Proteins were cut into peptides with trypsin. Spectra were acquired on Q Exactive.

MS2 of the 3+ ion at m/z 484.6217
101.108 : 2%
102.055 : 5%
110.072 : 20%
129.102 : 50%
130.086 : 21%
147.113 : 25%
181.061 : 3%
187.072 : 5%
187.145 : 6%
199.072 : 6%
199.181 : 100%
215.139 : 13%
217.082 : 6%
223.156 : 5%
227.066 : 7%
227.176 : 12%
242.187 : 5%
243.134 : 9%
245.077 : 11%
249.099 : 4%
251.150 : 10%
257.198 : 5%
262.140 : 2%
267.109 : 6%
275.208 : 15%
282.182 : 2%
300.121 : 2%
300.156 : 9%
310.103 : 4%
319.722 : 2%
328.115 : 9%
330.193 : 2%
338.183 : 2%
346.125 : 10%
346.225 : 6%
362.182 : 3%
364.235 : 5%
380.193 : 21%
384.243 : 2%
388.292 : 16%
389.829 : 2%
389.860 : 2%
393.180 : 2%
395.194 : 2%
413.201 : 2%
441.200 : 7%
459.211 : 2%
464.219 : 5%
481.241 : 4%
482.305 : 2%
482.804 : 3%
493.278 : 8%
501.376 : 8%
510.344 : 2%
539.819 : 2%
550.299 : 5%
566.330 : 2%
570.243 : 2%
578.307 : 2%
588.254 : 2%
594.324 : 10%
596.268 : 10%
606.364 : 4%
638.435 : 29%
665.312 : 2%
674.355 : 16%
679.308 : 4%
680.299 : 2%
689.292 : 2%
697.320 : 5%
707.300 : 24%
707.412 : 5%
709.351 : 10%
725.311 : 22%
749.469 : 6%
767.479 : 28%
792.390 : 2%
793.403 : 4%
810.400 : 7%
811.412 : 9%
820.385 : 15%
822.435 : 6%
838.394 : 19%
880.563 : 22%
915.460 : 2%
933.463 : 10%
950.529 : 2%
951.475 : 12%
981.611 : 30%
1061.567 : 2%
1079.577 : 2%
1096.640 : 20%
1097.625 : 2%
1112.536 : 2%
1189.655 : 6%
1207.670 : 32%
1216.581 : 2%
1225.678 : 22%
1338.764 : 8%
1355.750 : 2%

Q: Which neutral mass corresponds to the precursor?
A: M = (m/z − 1.00728) × 3 = 1450.843 Da.

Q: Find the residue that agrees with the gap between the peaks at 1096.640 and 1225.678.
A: Measured gap 129.038 versus residue mass 129.043: a match to glutamate (E).

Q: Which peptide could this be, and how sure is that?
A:
  LIEDTLEHILKK (very strong, 99%)

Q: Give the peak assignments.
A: {"147.113": "y1", "275.208": "y2", "388.292": "y3", "501.376": "y4", "638.435": "y5", "319.722": "y5(2+)", "767.479": "y6", "384.243": "y6(2+)", "880.563": "y7", "981.611": "y8", "1096.640": "y9", "1225.678": "y10", "1338.764": "y11", "227.176": "b2", "951.475": "b8", "129.102": "y1-H2O", "130.086": "y1-NH3", "257.198": "y2-H2O", "749.469": "y6-H2O", "482.305": "y8-H2O(2+)", "539.819": "y9-H2O(2+)", "1207.670": "y10-H2O", "933.463": "b8-H2O", "199.181": "a2", "187.145": "int(TL-CO)", "199.072": "int(DT-H2O)", "215.139": "int(TL)", "217.082": "int(DT)", "223.156": "int(HI-CO)", "227.066": "int(ED-H2O)", "242.187": "int(LK)", "243.134": "int(IE)", "245.077": "int(ED)", "249.099": "int(EH-H2O)", "251.150": "int(HI)", "267.109": "int(EH)", "328.115": "int(EDT-H2O)", "346.125": "int(EDT)", "362.182": "int(LEH-H2O)", "364.235": "int(HIL)", "380.193": "int(LEH)", "459.211": "int(IEDT)", "481.241": "int(TLEH)", "493.278": "int(LEHI)", "101.108": "K immonium", "102.055": "E immonium", "110.072": "H immonium"}
Probably co-isolated: IIGELIHPIAMDK, 3+, precursor 483.94. Ions: y2 262.140, y3 393.180, y4 464.219, y6 674.355, y7 811.412